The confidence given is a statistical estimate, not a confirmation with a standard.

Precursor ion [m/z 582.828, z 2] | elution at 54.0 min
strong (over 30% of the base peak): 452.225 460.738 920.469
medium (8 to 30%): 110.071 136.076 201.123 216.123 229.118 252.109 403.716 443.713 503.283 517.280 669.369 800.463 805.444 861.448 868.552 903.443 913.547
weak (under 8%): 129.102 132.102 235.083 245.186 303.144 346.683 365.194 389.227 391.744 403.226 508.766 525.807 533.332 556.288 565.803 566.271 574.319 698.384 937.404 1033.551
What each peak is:
132.102,y_1+
245.186,y_2+
800.463,y_7+
913.547,y_8+
525.807,y_9++
252.109,b_2+
365.194,b_3+
346.683,b_6++
805.444,b_7+
403.226,b_7++
920.469,b_8+
460.738,b_8++
1033.551,b_9+
517.280,b_9++
235.083,b_2-NH3+
503.283,b_4-H2O+
903.443,b_8-NH3+
452.225,b_8-NH3++
508.766,b_9-NH3++
574.319,precursor-NH3++
201.123,ID-CO internal
229.118,ID internal
110.071,immonium H
Candidate: NHIRNGIDIL
Match probability: 99%
Chemical formula: C50H85N17O15 | Share of listed intensity explained: 76% | Backbone bonds with an ion: 7 of 9 | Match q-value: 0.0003 | Source protein: ATP-dependent RNA helicase DDX50 (DDX50, Q9BQ39) | Precursor neutral mass: 1163.641 Da | Order not fixed by the main ion series: R4-G6

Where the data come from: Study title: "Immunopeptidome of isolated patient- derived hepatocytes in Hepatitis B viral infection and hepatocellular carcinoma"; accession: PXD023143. The sample analysed here came from Homo sapiens. Conditions of this sample: extract: HLA-I bound peptides (immunoprecipitation). No protease digestion was performed before the peptides were measured. Spectra were recorded on Orbitrap Fusion Lumos using HCD fragmentation.